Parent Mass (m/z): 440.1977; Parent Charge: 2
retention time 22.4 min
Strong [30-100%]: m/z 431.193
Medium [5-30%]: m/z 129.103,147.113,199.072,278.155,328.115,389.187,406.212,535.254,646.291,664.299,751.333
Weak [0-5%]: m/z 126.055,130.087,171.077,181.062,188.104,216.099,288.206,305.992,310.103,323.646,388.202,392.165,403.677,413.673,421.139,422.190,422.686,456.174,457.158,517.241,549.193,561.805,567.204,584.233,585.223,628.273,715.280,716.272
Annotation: 129.103 [y1-H2O+]; 130.087 [y1-NH3+]; 147.113 [y1+]; 188.104 [a2+]; 199.072 [b2-NH3+]; 216.099 [b2+]; 278.155 [y2+]; 323.646 [y5-H2O++]; 328.115 [b3-NH3+]; 388.202 [y3-H2O+]; 389.187 [y3-NH3+]; 406.212 [y3+]; 431.193 [p-H2O++]; 456.174 [b4-H2O+]; 457.158 [b4-NH3+]; 517.241 [y4-H2O+]; 535.254 [y4+]; 584.233 [b5-H2O+]; 585.223 [b5-NH3+]; 646.291 [y5-H2O+]; 664.299 [y5+]; 715.280 [b6-H2O+]; 751.333 [y6+]
Best hit: QSEEQMK, high, 99%
Modifications: none
Calculated mass: 878.3804 Da
Error: +0.5 ppm
Bond coverage: 6 of 6
Protein: Probable ATP-dependent RNA helicase DDX20 (DDX20, Q9UHI6)
Protein positions: 541-547
Taxon: Homo sapiens
Order not shown by the fragments: none

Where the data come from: Derived from Homo sapiens. Digestion of the proteins employed trypsin. MS/MS fragmentation: HCD.